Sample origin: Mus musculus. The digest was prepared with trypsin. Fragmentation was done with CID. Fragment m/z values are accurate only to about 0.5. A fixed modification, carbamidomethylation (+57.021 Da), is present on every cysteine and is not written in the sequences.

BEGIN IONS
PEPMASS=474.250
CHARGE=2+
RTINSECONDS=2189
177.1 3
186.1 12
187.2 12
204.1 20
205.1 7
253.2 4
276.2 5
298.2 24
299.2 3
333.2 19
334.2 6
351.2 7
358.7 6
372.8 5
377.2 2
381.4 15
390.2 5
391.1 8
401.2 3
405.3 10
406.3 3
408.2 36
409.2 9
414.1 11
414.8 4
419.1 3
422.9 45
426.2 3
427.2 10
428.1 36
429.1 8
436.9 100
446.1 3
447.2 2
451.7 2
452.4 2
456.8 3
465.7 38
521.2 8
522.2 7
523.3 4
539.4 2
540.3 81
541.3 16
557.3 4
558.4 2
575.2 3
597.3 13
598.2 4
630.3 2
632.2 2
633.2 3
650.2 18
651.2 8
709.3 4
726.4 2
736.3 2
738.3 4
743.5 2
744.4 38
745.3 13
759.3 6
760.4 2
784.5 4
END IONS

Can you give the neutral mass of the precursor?
Applying (m/z − 1.00728) × 2 yields 946.485 Da.

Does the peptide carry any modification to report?
Yes. What should be reported: a heavy SILAC label on K2.

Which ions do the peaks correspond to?
204.1 y2, 351.2 y3, 408.2 y4, 521.2 y5, 650.2 y6, 784.5 y7, 298.2 b2, 427.2 b3, 540.3 b4, 597.3 b5, 744.4 b6, 436.9 b7^2, 186.1 y2-18, 333.2 y3-18, 390.2 y4-18, 391.1 y4-17, 632.2 y6-18, 633.2 y6-17, 726.4 b6-18, 541.3 b4 iso1, 598.2 b5 iso1, 651.2 y6 iso1, 745.3 b6 iso1

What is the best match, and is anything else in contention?
YK[+6.0201]ELGFQG
Estimated probability: 99%

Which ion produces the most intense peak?
The ion observed at m/z 436.9 is b7^2. It represents the first 7 residues (YKELGFQ), charge 2+.

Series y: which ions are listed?
y2, y3, y4, y5, y6 and y7.

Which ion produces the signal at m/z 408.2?
m/z 408.2 is y4: the last 4 residues (GFQG), charge 1+.